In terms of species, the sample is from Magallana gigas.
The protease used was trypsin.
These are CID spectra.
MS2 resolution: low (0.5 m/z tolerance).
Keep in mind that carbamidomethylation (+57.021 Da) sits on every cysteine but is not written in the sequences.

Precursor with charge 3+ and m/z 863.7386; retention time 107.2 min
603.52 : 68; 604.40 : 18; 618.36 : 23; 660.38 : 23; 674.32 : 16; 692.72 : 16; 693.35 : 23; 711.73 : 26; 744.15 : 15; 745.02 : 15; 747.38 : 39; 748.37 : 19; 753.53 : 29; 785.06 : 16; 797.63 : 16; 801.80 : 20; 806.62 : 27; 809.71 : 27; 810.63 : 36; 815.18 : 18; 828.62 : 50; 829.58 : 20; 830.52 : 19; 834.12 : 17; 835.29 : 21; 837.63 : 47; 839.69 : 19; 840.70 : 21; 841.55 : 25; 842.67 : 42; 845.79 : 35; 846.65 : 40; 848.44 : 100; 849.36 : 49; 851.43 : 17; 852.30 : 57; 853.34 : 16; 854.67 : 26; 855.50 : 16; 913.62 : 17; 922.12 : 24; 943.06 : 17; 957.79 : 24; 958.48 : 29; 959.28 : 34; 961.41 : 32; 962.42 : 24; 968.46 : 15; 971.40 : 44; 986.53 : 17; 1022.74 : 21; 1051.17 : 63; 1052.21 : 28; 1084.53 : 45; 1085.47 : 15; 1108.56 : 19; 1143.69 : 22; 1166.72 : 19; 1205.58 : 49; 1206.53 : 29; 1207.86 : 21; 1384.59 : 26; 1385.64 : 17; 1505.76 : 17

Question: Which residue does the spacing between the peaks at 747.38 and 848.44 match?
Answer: Measured gap 101.06 versus residue mass 101.05: a match to threonine (T).

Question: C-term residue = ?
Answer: Arginine, written R.

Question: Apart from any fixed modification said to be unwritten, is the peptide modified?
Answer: No modifications to list.

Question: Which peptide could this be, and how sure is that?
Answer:
1. KSDDNNPSLIGENPFLTEENAER | 0.99

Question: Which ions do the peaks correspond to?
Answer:
m/z 848.44: y_7
m/z 603.52: y_10^2+
m/z 1051.17: b_19^2+
m/z 849.36: y_7 M+1
m/z 1205.58: y_10
m/z 1084.53: b_10
m/z 971.40: b_9
m/z 747.38: y_6
m/z 961.41: y_8
m/z 1206.53: y_10 M+1
m/z 958.48: y_17^2+
m/z 753.53: y_13^2+
m/z 1384.59: b_13
m/z 922.12: b_17^2+
m/z 962.42: y_8 M+1
m/z 618.36: y_5
m/z 660.38: y_11^2+
m/z 1143.69: b_21^2+
m/z 748.37: y_6 M+1
m/z 1108.56: y_9
m/z 815.18: b_15^2+
m/z 1385.64: b_13 M+1
m/z 986.53: b_18^2+
m/z 1505.76: y_13
m/z 674.32: b_6
m/z 1085.47: b_10 M+1